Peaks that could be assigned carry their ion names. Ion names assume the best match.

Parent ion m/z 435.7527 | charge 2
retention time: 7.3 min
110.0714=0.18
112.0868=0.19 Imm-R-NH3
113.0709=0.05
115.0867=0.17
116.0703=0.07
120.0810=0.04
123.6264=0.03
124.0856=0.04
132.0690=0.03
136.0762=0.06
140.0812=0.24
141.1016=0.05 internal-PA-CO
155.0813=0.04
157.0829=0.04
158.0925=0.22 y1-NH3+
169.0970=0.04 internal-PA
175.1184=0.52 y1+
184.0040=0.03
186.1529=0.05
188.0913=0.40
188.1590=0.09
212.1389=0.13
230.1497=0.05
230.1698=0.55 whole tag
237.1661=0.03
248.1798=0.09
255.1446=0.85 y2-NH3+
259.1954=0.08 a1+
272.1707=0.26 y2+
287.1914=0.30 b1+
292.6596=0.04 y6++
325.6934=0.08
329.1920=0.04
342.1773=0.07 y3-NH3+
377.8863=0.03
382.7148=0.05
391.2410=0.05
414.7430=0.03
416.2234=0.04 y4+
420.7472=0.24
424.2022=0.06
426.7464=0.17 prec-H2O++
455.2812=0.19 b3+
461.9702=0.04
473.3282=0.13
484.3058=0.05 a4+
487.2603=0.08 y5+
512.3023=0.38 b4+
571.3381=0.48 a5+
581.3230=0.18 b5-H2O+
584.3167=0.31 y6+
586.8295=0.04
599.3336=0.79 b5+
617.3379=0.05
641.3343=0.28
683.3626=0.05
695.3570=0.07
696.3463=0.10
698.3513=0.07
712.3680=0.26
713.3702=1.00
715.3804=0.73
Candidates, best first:
* (+229.16)-GPAGSPR: 0.98
Modifications: a TMT 6/10/11-plex tag on the N-terminus
Elemental formula: C34[13C]4H64N11[15N]O11
Calculated mass: 869.4922 Da
Precursor error: -1.6 ppm
Explained intensity: 53%
Bond coverage: 6 of 6
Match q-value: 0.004
Stretches of unproven order: none

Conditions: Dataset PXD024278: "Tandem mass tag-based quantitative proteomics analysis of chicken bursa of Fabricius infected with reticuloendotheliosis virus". Sample source (organism): Gallus gallus. Proteins were proteolysed with trypsin. Run on Q Exactive Plus, fragmented with HCD.